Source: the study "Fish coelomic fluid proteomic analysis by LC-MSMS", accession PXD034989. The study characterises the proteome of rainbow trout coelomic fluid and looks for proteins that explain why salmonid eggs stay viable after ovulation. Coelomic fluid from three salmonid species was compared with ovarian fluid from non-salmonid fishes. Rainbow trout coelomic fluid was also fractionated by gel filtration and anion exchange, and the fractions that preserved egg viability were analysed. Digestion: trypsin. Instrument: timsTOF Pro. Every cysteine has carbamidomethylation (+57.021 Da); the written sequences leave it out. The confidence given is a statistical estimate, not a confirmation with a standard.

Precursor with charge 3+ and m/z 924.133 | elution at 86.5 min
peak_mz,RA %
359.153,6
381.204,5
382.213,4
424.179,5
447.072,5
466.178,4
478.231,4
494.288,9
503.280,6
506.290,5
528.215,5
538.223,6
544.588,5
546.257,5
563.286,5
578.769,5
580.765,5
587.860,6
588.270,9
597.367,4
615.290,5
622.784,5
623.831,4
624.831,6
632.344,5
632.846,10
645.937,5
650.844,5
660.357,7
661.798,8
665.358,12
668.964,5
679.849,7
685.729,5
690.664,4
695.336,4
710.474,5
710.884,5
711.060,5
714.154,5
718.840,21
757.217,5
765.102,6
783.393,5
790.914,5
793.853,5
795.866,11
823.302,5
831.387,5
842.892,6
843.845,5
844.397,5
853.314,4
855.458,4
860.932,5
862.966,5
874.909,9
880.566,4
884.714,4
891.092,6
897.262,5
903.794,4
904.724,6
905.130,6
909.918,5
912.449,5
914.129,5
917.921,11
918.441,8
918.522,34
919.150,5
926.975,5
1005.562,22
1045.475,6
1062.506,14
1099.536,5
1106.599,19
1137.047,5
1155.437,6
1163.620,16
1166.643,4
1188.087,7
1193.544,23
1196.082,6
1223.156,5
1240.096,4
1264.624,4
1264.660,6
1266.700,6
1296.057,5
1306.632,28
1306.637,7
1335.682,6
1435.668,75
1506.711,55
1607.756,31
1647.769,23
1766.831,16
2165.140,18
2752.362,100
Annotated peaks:
359.153: int(EATG)
381.204: y3
494.288: y4
503.280: y9^2
588.270: b11-H2O^2
623.831: y12-H2O^2
632.846: y12^2
795.866: b15-NH3^2
874.909: b17-NH3^2
917.921: b18-H2O^2
918.441: parent-NH3^3
918.522: y8
1005.562: y9
1045.475: b10-NH3
1062.506: b10
1106.599: y10
1163.620: y11
1193.544: b11
1264.624: y24^2
1264.660: y12
1306.637: b12
1435.668: b13
1506.711: b14
1607.756: b15
1647.769: b16-NH3
Proposed sequence: ELGEKPSYSAMIEATGTSPVDLLSFK (confidence 0.90)
Modifications: none | Calculated monoisotopic mass: 2769.3783 Da | Share of listed intensity explained: 44% | Bonds covered: 12 of 25 | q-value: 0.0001 | Neutral mass: 2769.377 Da | Residues whose order the peaks leave open: E1-L2, G3-A10, P19-L22, S24-K26